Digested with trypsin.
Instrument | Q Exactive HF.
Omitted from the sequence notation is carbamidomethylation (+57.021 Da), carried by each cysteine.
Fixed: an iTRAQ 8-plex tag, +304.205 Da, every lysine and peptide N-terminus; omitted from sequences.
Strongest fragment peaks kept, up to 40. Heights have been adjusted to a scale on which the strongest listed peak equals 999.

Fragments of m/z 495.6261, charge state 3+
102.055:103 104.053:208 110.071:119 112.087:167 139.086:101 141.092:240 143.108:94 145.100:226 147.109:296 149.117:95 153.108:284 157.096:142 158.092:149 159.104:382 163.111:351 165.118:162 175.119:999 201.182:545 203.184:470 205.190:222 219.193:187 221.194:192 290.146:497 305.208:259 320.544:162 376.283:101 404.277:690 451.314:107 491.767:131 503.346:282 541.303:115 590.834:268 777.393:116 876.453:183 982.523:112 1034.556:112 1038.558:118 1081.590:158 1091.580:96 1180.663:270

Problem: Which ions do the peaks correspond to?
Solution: {"102.055": "Imm-E", "104.053": "Imm-M", "112.087": "Imm-R-NH3", "158.092": "y1-NH3", "175.119": "y1", "290.146": "y2", "376.283": "a1", "404.277": "b1", "491.767": "y5++", "503.346": "b2", "541.303": "y6++", "982.523": "y5", "1081.590": "y6"}

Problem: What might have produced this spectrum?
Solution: VVMKEDR
Probability: 0.98
Runners-up: none

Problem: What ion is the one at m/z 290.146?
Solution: That's y2 at m/z 290.146, in other words the last 2 residues (DR), charge 1+.

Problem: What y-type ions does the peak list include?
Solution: y1, y2, y5 and y6.

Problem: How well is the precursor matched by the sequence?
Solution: Calculated m/z 495.6287 implies an error of -5.2 ppm.